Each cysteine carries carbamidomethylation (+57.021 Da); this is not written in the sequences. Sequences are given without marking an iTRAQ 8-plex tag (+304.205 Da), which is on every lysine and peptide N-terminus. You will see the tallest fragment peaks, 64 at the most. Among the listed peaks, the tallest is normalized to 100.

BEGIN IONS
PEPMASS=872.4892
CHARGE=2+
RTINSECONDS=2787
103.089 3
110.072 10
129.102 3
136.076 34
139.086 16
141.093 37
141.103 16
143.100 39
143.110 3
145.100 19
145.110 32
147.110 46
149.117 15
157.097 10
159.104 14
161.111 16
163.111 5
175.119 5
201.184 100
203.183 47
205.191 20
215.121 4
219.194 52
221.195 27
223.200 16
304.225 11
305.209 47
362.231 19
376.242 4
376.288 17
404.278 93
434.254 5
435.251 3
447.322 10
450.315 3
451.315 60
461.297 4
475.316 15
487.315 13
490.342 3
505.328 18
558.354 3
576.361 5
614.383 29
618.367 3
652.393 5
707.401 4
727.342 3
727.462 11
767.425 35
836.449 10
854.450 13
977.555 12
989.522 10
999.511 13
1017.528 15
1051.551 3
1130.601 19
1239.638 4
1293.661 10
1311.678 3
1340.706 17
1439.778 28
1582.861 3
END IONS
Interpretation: VTFDSYLYK
Confidence: firm, 99%
Mods: only the fixed ones
Theoretical neutral mass: 1742.9704 Da
Precursor mass error: -3.8 ppm
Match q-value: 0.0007
Order not fixed by the main ion series: none
Ion assignments:
136.08 imm. Y
305.21 intact tag
376.29 a1
404.28 b1
451.32 y1
487.32 b2-18
505.33 b2
614.38 y2
652.39 b3
727.46 y3
767.43 b4
836.45 b5-18
854.45 b5
977.56 y5
989.52 a6
999.51 b6-18
1017.53 b6
1130.60 b7
1239.64 y7
1293.66 b8
1340.71 y8

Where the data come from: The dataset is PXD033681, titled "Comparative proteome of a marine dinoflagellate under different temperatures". Taxon: Prorocentrum donghaiense. Sample conditions: material: cells; medium: K medium in filtered seawater (30 psu); itraq mix: 19, 22, 25 and 28 °C, two biological replicates each. Enzyme: trypsin. Mass spectrometer: Q Exactive. Fragmentation method: HCD.